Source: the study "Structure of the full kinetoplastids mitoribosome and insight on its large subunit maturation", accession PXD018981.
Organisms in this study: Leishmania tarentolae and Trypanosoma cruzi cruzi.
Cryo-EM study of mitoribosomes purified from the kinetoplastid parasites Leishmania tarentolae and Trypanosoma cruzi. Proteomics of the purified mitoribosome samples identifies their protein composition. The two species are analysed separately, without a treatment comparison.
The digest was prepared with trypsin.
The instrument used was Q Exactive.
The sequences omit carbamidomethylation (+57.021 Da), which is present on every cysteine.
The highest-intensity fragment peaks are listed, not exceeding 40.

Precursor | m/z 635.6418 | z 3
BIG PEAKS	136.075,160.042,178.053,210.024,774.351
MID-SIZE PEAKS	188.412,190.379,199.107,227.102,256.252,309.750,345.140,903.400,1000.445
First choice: IGFQTSLGTPEFFDMSK
Assignment confidence: 0.60
Observed mass: 1903.904 Da
Explained peaks:
  774.351 y6
  903.400 y7
  1000.445 y8